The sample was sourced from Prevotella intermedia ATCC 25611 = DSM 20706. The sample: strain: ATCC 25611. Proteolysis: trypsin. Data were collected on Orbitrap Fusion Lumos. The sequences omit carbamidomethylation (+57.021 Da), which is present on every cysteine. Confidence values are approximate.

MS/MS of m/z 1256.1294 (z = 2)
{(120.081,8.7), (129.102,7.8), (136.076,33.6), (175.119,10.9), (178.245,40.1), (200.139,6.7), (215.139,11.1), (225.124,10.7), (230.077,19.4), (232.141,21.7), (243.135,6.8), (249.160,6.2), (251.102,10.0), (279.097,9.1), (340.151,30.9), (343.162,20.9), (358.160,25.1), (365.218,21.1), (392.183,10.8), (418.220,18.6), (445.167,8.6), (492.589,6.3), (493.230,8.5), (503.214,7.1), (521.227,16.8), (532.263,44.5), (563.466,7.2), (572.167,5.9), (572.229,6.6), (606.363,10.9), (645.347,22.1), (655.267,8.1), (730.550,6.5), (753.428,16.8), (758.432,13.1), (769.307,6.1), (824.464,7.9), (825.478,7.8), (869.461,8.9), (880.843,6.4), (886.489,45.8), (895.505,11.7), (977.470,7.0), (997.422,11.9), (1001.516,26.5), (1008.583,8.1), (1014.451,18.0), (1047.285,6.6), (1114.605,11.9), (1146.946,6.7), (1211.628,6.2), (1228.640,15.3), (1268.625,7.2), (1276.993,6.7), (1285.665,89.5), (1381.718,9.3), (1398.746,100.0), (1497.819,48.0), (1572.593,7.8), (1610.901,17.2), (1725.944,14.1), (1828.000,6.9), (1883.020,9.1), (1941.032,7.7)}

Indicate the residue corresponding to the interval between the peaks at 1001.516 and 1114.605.
The residue matching the gap of 113.089 is leucine or isoleucine (L/I), residue mass 113.084.

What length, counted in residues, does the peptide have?
Residues: 23.

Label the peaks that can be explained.
175.12 (y1 +R), 232.14 (y2 +G), 418.22 (y3 +W), 532.26 (y4 +N), 645.35 (y5 +I), 758.43 (y6 +L), 886.49 (y7 +Q), 1001.52 (y8 +D), 1114.61 (y9 +L), 1228.64 (y10 +N), 1285.67 (y11 +G), 1398.75 (y12 +L), 1497.82 (y13 +V), 1610.90 (y14 +L), 1883.02 (y17 +GTN), 230.08 (b2 +ND), 343.16 (b3 +L), 572.23 (b5 +ND), 1014.45 (b10), 869.46 (y7-NH3), 1211.63 (y10-NH3), 1381.72 (y12-NH3), 769.31 (b8-H2O), 997.42 (b10-NH3)

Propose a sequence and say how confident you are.
NDLNDGGTNLVLGNLDQLINWGR
Confidence in the match: 99%

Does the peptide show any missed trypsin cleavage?
Missed cleavages: none.

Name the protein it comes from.
NADH-quinone oxidoreductase subunit B (nuoB, A0A0H5BMP9), residues 27 to 49.

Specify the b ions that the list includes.
b2, b3, b5 and b10.

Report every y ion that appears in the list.
y1, y2, y3, y4, y5, y6, y7, y8, y9, y10, y11, y12, y13, y14 and y17.